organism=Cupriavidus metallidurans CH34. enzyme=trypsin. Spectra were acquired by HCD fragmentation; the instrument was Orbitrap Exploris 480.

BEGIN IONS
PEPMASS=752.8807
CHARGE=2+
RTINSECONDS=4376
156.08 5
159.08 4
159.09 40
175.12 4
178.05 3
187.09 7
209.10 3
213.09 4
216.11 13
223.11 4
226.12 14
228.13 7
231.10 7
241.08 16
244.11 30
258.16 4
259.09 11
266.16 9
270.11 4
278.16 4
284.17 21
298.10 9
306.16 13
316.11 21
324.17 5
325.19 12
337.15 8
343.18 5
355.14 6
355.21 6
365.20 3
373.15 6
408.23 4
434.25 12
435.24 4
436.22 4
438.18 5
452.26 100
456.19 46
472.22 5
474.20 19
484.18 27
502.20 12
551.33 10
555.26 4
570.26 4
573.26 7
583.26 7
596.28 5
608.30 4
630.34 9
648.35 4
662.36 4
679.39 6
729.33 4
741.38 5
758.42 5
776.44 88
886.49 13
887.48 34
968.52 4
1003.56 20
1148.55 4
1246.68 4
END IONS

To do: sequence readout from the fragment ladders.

The precursor sits at m/z 752.8807 with charge 2+, so the neutral mass is 1503.747 Da.

Here is the y series, read from the C-terminus and starting from water plus a proton (19.018):
y2 284.17: +265.15 = possibly H + K
y3 355.21: +71.04 = A
y4 452.26: +97.05 = P
y5 551.33: +99.07 = V
y6 679.39: +128.06 = Q
y7 776.44: +97.05 = P
y9 1003.56: +227.12 = possibly A + R, or L/I + N, or Q + V
From the last y ion to the intact peptide (MH+): 501.19 = an open gap

b series, N-terminal end first, starting from the mass of a proton (1.007):
b2 259.09: +258.08 = possibly E + E
b3 316.11: +57.02 = G
b4 502.20: +186.09 = W
b6 729.33: +227.13 = possibly A + R, or L/I + N, or Q + V

These steps get as far as <258.08>GW<227.13>PQVPA<265.15>, leaving the gaps open.

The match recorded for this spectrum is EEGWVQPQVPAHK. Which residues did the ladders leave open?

258.08: EE, 258.085 by calculation
227.13: VQ, 227.127 by calculation
265.15: HK, 265.154 by calculation
Its calculated mass is 1503.747 Da, and the precursor gives 1503.747.

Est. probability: 0.99
Labelled peaks:
immonium W: 159.09
internal-AH: 209.10
internal-GW-CO: 216.11
internal-QP: 226.12
internal-VQ: 228.13
a2: 231.10
b2-H2O: 241.08
internal-GW: 244.11
b2: 259.09
y2-H2O: 266.16
y2: 284.17
b3-H2O: 298.10
internal-PAH: 306.16
b3: 316.11
internal-VQP: 325.19
internal-GWV: 343.18
internal-EGW-H2O: 355.14
y3: 355.21
internal-EGW: 373.15
y4-H2O: 434.25
y4-NH3: 435.24
y4: 452.26
internal-EGWV: 472.22
a4: 474.20
b4-H2O: 484.18
b4: 502.20
y5: 551.33
b5-H2O: 583.26
internal-PQVPAH: 630.34
y6-NH3: 662.36
y6: 679.39
b6: 729.33
y7: 776.44
y8-NH3: 887.48
y9: 1003.56
y11: 1246.68